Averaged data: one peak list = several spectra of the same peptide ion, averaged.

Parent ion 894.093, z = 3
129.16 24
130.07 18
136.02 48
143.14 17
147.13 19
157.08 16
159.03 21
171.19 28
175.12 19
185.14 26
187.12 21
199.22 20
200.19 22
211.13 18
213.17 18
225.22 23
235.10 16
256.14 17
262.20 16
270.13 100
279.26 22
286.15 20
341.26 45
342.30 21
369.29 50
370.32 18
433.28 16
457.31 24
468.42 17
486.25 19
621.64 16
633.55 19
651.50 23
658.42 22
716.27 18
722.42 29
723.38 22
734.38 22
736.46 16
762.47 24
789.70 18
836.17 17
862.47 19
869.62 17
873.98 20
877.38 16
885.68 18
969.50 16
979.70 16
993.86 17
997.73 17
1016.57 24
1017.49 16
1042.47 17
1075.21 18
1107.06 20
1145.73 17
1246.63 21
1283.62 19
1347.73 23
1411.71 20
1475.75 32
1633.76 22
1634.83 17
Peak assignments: {"y1 +K": 147.13, "y3 +YM(+15.99)": 457.31, "y5 +GH": 651.50, "y6 +A": 722.42, "y8 +YM": 1016.57, "y10 +TE": 1246.63, "y11 +T": 1347.73, "y13 +GA": 1475.75, "y15 +SA": 1633.76, "y16++ +I": 873.98, "y20++": 1107.06, "b2 +VG": 157.08, "b3 +L": 270.13, "b4 +V": 369.29, "b5 +V": 468.42, "b14-H2O++": 658.42, "a4": 341.26, "a2 or y1-H2O": 129.16, "Y immonium": 136.02, "b4 isotope": 370.32, "y8 isotope": 1017.49, "y15 isotope": 1634.83}
Suggested sequence: VGLVVYDSTISAGATTEYMAGHYM(+15.99)K [98%]
Modifications: oxidation on M24
Formula: C118H182N28O39S2
Theoretical neutral mass: 2679.2560 Da
Bond coverage: 14 of 24
Order taken from the database: V1-G2, Y6-T9, S11-A12, G13-A14, T16-E17, Y18-M19, G21-H22, Y23-M24

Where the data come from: The sample derives from Zea mays. The technique used to fragment the peptides was HCD. Low-resolution MS/MS; allow 0.5 m/z on fragment masses.